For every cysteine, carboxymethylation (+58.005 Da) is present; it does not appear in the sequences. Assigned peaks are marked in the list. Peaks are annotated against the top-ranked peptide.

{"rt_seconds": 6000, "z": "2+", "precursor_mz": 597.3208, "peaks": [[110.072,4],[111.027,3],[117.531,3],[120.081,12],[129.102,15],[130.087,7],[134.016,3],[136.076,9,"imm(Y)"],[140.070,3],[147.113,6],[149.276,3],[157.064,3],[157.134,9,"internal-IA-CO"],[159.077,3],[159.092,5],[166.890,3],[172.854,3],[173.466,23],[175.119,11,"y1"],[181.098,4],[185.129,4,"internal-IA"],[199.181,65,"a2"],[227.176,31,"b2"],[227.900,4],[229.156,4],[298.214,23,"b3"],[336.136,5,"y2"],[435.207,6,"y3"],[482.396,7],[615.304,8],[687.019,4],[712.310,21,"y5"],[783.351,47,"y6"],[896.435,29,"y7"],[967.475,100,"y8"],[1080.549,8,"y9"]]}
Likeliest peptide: IIAIANYVCR
Match confidence: secure
Mods: only the fixed ones
Error: -0.3 ppm
Explained intensity: 74%
Bond coverage: 8 of 9
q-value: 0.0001
Organism: Homo sapiens
Order not shown by the fragments: N6-Y7

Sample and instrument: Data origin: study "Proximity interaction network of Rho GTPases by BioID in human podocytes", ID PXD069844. Species: Homo sapiens. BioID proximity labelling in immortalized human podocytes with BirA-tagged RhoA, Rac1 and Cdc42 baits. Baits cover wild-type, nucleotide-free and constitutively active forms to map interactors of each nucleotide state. Sample details: material: immortalized podocytes, streptavidin pulldown; treatment: BioID bait Rac1; genotype: wild type. Protease for the digest: trypsin. These spectra were measured on Orbitrap Fusion.